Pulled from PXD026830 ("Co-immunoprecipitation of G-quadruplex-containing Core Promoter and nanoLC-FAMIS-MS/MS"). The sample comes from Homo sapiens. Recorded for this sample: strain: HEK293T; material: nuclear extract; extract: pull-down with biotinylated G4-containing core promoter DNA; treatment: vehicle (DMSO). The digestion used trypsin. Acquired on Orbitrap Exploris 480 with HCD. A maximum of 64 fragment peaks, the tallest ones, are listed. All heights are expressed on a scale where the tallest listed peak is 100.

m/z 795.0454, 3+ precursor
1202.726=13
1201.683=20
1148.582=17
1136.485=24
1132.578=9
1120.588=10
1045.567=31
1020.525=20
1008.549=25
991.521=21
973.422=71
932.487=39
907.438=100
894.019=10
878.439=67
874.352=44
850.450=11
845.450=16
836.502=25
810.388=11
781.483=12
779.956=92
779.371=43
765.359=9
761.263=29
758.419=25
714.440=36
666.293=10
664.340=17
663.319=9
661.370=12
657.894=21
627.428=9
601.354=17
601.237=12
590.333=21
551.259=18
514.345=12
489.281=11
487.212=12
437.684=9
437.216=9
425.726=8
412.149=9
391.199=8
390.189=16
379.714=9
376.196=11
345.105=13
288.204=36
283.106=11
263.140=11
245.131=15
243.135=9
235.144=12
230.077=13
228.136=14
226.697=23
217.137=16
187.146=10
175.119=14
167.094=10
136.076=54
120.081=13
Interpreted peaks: 175.119 (y1 +R), 288.204 (y2 +L), 663.319 (y5 +MED), 810.388 (y6 +F), 907.438 (y7 +P), 1020.525 (y8 +L), 1148.582 (y9 +Q), 601.237 (b4), 761.263 (b5 +C[+57.0215]), 874.352 (b6 +L), 437.684 (b6^2+), 973.422 (b7 +V), 487.212 (b7^2+), 1136.485 (b8 +Y), 167.094 (a1), 391.199 (int. YVQ), 120.081 (F immonium), 136.076 (Y immonium)
Top hit: [+57.0215]-HNYEC[+57.0215]LVYVQLPFMEDLR (about even, 45%) / H[+57.0215]NYEC[+57.0215]LVYVQLPFMEDLR (less likely, 20%) / other (less likely, 35%)
Too few site-determining ions to place the modification firmly.
Observed mass: 2382.114 Da